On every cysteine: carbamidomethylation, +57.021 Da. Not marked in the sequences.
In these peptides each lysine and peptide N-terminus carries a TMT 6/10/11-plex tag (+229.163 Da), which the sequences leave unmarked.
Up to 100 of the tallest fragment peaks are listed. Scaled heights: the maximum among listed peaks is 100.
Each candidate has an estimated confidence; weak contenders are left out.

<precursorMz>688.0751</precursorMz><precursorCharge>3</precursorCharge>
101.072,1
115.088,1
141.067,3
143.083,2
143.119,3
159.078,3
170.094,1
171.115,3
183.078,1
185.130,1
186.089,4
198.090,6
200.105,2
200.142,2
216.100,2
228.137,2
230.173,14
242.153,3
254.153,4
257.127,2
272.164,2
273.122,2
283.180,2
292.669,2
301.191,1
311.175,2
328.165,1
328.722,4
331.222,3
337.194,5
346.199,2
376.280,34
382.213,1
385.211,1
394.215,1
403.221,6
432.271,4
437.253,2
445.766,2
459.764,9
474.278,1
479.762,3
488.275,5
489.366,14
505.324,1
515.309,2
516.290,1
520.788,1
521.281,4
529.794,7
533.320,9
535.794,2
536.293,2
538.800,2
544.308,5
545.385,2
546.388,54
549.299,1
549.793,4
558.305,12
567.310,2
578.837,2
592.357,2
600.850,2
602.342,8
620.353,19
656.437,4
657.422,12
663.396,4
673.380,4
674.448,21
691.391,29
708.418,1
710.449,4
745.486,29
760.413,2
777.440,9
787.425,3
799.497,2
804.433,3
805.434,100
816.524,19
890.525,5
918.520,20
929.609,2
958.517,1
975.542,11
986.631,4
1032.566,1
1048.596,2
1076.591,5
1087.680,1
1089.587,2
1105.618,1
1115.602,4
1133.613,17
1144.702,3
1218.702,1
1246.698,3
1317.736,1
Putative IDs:
#1 TTTSANIGTGLAAQGLK [secure]
Calculated mass: 2061.1836 Da
Error: +9.6 ppm
Bonds covered: 16 of 16
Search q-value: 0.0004
Precursor neutral mass: 2061.203 Da
Order taken from the database: none
Assigned peaks: 101.07 [immonium Q], 115.09 [internal-AA-CO], 141.07 [internal-SA-H2O], 143.08 [internal-AA], 143.12 [internal-IG-CO], 159.08 [internal-SA], 171.12 [internal-IG], 185.13 [internal-LA], 186.09 [internal-AN], 198.09 [internal-GTG-H2O], 200.11 [internal-AQ], 200.14 [internal-NI-CO], 216.10 [internal-GTG], 228.14 [internal-NI], 230.17 [intact tag], 242.15 [internal-GLA], 254.15 [internal-IGT-H2O], 257.13 [internal-AQG], 272.16 [internal-IGT], 273.12 [internal-SAN], 328.17 [internal-AAQG], 331.22 [b1], 376.28 [y1], 432.27 [b2], 489.37 [y2], 505.32 [a3], 515.31 [b3-H2O], 533.32 [b3], 546.39 [y3], 592.36 [a4], 602.34 [b4-H2O], 620.35 [b4], 656.44 [y4-H2O], 657.42 [y4-NH3], 663.40 [a5], 673.38 [b5-H2O], 674.45 [y4], 691.39 [b5], 745.49 [y5], 777.44 [a6], 787.43 [b6-H2O], 799.50 [y6-NH3], 805.43 [b6], 816.52 [y6], 890.53 [a7], 918.52 [b7], 929.61 [y7], 958.52 [b8-NH3], 975.54 [b8], 986.63 [y8], 1048.60 [a9], 1076.59 [b9], 1087.68 [y9], 1105.62 [a10], 1115.60 [b10-H2O], 1133.61 [b10], 1144.70 [y10], 1218.70 [a11], 1246.70 [b11], 1317.74 [b12]

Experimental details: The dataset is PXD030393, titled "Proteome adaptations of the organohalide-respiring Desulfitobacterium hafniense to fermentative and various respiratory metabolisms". The sample was sourced from Desulfitobacterium hafniense DCB-2. The sample: strain: DCB-2; material: cells; extract: OFF-Gel peptide fraction; fraction: 12. Peptides were generated by digestion with trypsin. Mass spectrometer: Orbitrap Fusion Lumos. Fragmentation method: HCD.